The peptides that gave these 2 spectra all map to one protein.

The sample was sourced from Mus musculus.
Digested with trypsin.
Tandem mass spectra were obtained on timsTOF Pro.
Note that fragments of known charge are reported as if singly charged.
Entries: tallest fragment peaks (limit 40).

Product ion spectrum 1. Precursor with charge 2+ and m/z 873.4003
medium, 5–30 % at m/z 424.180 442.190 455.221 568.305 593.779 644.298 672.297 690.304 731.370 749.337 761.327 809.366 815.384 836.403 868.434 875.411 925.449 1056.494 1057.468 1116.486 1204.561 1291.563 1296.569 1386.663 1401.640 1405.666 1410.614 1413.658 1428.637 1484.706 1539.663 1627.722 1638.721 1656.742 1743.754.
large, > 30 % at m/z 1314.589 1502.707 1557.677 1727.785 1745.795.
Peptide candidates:
1) ENPTTFMGHYLHEVA	near certain
Fragment matches: 424.180 b4-H2O; 442.190 b4; 455.221 y4; 568.305 y5; 672.297 b6-H2O; 690.304 b6; 731.370 y6; 868.434 y7; 925.449 y8; 1056.494 y9; 1291.563 b11; 1405.666 y12; 1410.614 b12-H2O; 1428.637 b12; 1484.706 y13-H2O; 1502.707 y13; 1539.663 b13-H2O; 1557.677 b13; 1638.721 b14-H2O; 1656.742 b14; 1745.795 prec

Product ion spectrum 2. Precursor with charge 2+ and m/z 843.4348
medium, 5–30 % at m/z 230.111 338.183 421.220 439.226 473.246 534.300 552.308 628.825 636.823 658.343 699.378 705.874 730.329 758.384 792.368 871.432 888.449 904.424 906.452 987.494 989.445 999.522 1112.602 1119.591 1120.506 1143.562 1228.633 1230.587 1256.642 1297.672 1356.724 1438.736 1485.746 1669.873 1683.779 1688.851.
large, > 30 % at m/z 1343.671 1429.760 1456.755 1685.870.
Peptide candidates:
1) SLHTLFGDKLC(+57.02)AIPN	near certain
Fragment matches: 230.111 y2; 338.183 b3; 421.220 b4-H2O; 439.226 b4; 534.300 b5-H2O; 552.308 b5; 636.823 b11 2+; 699.378 b6; 871.432 b8; 987.494 y9; 999.522 b9; 1112.602 b10; 1343.671 b12; 1438.736 b13-H2O; 1456.755 b13; 1485.746 y13; 1685.870 prec

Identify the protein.
Albumin (Alb, P07724).

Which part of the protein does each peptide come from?
SLHTLFGDKLCAIPN (89-103), ENPTTFMGHYLHEVA (153-167).

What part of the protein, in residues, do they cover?
30/608 residues (5%).